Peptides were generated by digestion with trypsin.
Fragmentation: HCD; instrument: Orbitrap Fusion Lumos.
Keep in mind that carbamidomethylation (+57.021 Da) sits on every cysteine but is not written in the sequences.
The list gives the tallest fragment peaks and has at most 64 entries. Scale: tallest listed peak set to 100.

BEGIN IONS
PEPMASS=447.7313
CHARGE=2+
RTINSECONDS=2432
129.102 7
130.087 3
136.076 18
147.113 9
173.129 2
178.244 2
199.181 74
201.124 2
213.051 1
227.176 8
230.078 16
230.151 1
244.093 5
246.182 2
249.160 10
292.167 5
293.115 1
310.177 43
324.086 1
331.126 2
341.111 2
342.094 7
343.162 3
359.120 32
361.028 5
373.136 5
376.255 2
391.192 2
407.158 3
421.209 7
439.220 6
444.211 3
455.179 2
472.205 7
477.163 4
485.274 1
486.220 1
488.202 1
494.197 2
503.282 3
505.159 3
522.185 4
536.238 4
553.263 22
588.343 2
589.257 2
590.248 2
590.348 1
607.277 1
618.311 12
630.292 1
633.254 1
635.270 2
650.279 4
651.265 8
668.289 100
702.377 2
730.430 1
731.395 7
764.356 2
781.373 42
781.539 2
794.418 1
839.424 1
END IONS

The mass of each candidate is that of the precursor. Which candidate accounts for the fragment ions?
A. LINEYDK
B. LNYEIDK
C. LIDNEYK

Candidate C. Matching b and y ions: 5 for A, 3 for B and 8 for C.

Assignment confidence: secure
Explained peaks: 668.29 y5, 199.18 a2, 310.18 y2, 781.37 y6, 359.12 internal-DNE, 553.26 y4, 136.08 imm. Y, 230.08 internal-DN, 147.11 y1, 227.18 b2, 651.27 y5-NH3, 421.21 y3-H2O, 472.21 internal-IDNE, 129.10 y1-H2O, 439.22 y3, 244.09 internal-NE, 292.17 y2-H2O, 650.28 y5-H2O, 522.19 internal-DNEY, 536.24 y4-NH3, 407.16 internal-NEY, 343.16 internal-IDN, 130.09 y1-NH3, 341.11 internal-DNE-H2O, 391.19 y6^2, 293.12 internal-EY